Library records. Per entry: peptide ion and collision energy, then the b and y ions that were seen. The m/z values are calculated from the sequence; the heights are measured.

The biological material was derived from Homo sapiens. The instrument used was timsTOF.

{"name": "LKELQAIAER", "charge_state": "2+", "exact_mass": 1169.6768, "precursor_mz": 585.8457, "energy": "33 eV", "peak_list": {"242.186": [24, "b2"], "304.162": [6, "y2"], "371.229": [51, "b3"], "375.199": [27, "y3"], "484.313": [23, "b4"], "488.283": [30, "y4"], "559.320": [53, "y5"], "612.372": [9, "b5"], "683.409": [14, "b6"], "687.378": [66, "y6"], "796.493": [6, "b7"], "800.462": [100, "y7"], "867.530": [15, "b8"], "929.505": [44, "y8"], "996.572": [5, "b9"], "1057.600": [20, "y9"]}}

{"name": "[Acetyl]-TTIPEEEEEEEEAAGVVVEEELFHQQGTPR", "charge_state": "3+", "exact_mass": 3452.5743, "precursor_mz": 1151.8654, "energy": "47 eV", "peak_list": {"245.113": [64, "b2"], "272.172": [73, "y2"], "358.197": [75, "b3"], "455.250": [20, "b4"], "558.299": [73, "y5"], "713.335": [47, "b6"], "823.417": [37, "y7"], "834.921": [86, "y14(2+)"], "842.378": [25, "b7"], "948.484": [67, "y17(2+)"], "971.420": [46, "b8"], "984.003": [67, "y18(2+)"], "1048.524": [82, "y19(2+)"], "1100.463": [100, "b9"], "1113.045": [62, "y20(2+)"], "1177.567": [95, "y21(2+)"], "1212.612": [68, "y10"], "1242.088": [75, "y22(2+)"], "1306.609": [70, "y23(2+)"], "1371.130": [48, "y24(2+)"], "1541.188": [55, "b27(2+)"], "1548.699": [76, "y27(2+)"], "1605.241": [97, "y28(2+)"]}}

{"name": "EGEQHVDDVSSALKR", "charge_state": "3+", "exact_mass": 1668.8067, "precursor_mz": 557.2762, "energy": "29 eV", "peak_list": {"208.653": [49, "y3(2+)"], "244.171": [51, "y4(2+)"], "287.687": [41, "y5(2+)"], "303.214": [30, "y2"], "316.114": [36, "b3"], "331.203": [42, "y6(2+)"], "416.298": [23, "y3"], "438.251": [23, "y8(2+)"], "444.173": [22, "b4"], "455.681": [31, "b8(2+)"], "487.335": [28, "y4"], "495.764": [37, "y9(2+)"], "505.215": [42, "b9(2+)"], "545.299": [26, "y10(2+)"], "548.731": [48, "b10(2+)"], "574.367": [43, "y5"], "581.231": [18, "b5"], "613.828": [40, "y11(2+)"], "661.399": [100, "y6"], "680.300": [16, "b6"], "742.379": [27, "y13(2+)"], "748.355": [28, "b14(2+)"], "760.468": [23, "y7"], "770.889": [26, "y14(2+)"], "795.327": [15, "b7"], "875.495": [11, "y8"], "910.354": [32, "b8"], "990.521": [20, "y9"], "1009.422": [22, "b9"], "1096.454": [15, "b10"]}}

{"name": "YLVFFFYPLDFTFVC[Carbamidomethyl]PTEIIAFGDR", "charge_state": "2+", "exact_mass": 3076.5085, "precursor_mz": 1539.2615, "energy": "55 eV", "peak_list": {"565.273": [52, "y5"], "791.441": [49, "y7"], "817.428": [100, "b6"], "980.492": [46, "b7"], "1278.615": [51, "y11"], "1524.752": [28, "y13"], "1553.771": [31, "b12"]}}

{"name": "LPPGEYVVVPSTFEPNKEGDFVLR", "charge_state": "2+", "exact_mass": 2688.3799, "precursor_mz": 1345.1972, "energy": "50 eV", "peak_list": {"534.340": [48, "y4"], "657.324": [64, "b6"], "756.393": [90, "b7"], "855.461": [93, "b8"], "954.529": [100, "b9"]}}

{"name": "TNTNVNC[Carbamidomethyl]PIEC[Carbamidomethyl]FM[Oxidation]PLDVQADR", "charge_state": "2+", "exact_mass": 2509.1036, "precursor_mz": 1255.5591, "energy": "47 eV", "peak_list": {"489.242": [100, "y4"], "530.257": [33, "b5"], "703.337": [62, "y6"], "804.331": [23, "b7"], "913.474": [66, "y8"], "1014.467": [58, "b9"], "1597.644": [38, "b13"]}}

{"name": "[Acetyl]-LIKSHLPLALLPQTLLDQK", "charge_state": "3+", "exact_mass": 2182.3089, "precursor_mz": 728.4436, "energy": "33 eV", "peak_list": {"275.171": [51, "y2"], "416.258": [25, "b7(2+)"], "423.240": [33, "y7(2+)"], "471.766": [62, "y8(2+)"], "503.282": [37, "y4"], "508.319": [68, "b9(2+)"], "528.308": [41, "y9(2+)"], "564.861": [56, "b10(2+)"], "616.366": [28, "y5"], "621.372": [28, "b5"], "621.403": [41, "b11(2+)"], "717.414": [29, "y6"], "734.456": [19, "b6"], "831.509": [22, "b7"], "841.024": [52, "b15(2+)"], "845.473": [65, "y7"], "897.566": [36, "b16(2+)"], "942.525": [100, "y8"], "944.593": [33, "b8"], "1015.630": [35, "b9"], "1055.609": [24, "y9"], "1128.714": [29, "b10"], "1241.798": [37, "b11"]}}

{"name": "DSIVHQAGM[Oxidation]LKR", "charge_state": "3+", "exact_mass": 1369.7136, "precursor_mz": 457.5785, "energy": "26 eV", "peak_list": {"316.150": [34, "b3"], "410.229": [44, "y7(2+)"], "416.298": [48, "y3"], "478.758": [29, "y8(2+)"], "528.293": [36, "y9(2+)"], "552.278": [23, "b5"], "563.333": [29, "y4"], "584.835": [100, "y10(2+)"], "620.355": [50, "y5"], "628.351": [36, "y11(2+)"], "680.336": [42, "b6"], "691.392": [59, "y6"], "819.451": [34, "y7"], "955.430": [17, "b9"], "956.509": [13, "y8"], "1068.514": [18, "b10"]}}

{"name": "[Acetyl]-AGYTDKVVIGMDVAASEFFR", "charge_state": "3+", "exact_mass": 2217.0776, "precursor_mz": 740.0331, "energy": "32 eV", "peak_list": {"322.187": [66, "y2"], "463.740": [79, "y8(2+)"], "469.256": [75, "y3"], "521.254": [100, "y9(2+)"], "586.774": [74, "y10(2+)"], "598.298": [46, "y4"], "615.285": [73, "y11(2+)"], "646.813": [51, "b12(2+)"], "685.330": [65, "y5"], "696.347": [59, "b13(2+)"], "731.866": [77, "b14(2+)"], "756.367": [76, "y6"], "827.405": [96, "y7"], "876.446": [61, "b8"], "926.473": [32, "y8"], "989.530": [54, "b9"], "1041.500": [30, "y9"], "1046.552": [29, "b10"], "1177.592": [41, "b11"], "1229.562": [45, "y11"], "1292.619": [46, "b12"]}}